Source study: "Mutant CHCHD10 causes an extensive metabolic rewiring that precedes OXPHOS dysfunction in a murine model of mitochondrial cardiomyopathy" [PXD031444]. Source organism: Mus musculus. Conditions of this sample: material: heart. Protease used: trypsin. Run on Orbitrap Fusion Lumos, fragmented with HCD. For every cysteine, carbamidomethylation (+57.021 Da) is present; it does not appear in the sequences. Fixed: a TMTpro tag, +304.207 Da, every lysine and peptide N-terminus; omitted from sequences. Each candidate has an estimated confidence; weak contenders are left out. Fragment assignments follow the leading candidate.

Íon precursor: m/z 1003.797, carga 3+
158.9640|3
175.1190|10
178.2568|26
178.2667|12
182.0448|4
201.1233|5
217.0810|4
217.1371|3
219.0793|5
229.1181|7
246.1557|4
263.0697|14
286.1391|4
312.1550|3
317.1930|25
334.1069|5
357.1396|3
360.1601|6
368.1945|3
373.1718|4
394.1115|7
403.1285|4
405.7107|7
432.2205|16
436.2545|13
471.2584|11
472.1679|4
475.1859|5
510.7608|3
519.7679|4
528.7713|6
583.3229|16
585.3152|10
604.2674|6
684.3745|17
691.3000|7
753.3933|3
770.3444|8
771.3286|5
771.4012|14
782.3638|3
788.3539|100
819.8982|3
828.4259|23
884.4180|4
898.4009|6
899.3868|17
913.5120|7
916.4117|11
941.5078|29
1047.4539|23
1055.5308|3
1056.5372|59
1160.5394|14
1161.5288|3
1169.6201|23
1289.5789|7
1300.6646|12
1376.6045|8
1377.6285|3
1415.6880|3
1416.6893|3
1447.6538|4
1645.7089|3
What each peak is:
175.1190	y1
201.1233	ID-CO internal
217.0810	SE internal
219.0793	M(ox)A internal
229.1181	ID internal
246.1557	y2
263.0697	DM(ox) internal
286.1391	GID internal
317.1930	y3
334.1069	DM(ox)A internal
357.1396	PSGD internal
360.1601	DLM internal
373.1718	SGID internal
394.1115	MDM(ox) internal
432.2205	y4
436.2545	b1
472.1679	PSGDD internal
475.1859	DLMD internal
583.3229	b2
604.2674	y6
684.3745	b3
691.3000	y7
753.3933	b4-H2O
770.3444	y8-H2O
771.3286	y8-NH3
771.4012	b4
788.3539	y8
828.4259	b5
898.4009	y9-H2O
899.3868	y9-NH3
913.5120	a6
916.4117	y9
941.5078	b6
1047.4539	y10
1056.5372	b7
1160.5394	y11
1169.6201	b8
1289.5789	y12
1300.6646	b9
1376.6045	y13
1415.6880	b10
1416.6893	b10 iso1
1447.6538	y14
1645.7089	y16-CH4SO
Proposed sequence: MFTSGIDLMDM(ox)ASELMQPSGDDAAR
How sure: 98%
Modified residues: oxidation on M11
Elemental formula: C118[13C]7H202N30[15N]2O45S4
Share of listed intensity explained: 83%
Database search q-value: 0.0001
Order taken from the database: G20-D21